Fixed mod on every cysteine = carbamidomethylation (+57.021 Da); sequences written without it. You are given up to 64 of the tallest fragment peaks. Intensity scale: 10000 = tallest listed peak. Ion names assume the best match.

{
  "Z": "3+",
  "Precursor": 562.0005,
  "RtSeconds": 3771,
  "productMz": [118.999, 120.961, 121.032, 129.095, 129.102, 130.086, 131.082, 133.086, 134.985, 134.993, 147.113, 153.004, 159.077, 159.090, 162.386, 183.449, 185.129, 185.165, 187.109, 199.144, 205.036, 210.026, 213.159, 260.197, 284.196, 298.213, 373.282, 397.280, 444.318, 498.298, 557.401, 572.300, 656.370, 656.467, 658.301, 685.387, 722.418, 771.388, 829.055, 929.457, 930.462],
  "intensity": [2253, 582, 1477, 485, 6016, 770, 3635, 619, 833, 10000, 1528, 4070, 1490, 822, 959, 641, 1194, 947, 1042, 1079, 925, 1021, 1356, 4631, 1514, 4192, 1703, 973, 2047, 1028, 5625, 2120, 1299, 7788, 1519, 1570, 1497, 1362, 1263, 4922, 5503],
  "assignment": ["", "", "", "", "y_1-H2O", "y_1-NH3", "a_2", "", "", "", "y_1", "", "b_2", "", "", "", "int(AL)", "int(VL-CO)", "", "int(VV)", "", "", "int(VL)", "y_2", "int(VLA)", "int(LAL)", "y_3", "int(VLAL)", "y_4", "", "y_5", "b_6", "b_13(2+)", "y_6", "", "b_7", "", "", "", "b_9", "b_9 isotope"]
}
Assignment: SALKGDLEDVVLALLK, confident
Modified residues: none
Formula: C76H134N18O24
Monoisotopic mass: 1682.9818 Da
Cleavages seen: 10 of 15
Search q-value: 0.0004
Protein match: Annexin (ANXA1, B5XCU8)
Protein positions: 90-105
Precursor neutral mass: 1682.980 Da
Order not shown by the fragments: S1-A2, L3-D6, E8-D9

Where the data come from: The sample comes from Salmo salar. Conditions of this sample: material: skin mucus; time: 7 weeks of feeding. Protease used: trypsin. Instrument: Q Exactive, HCD.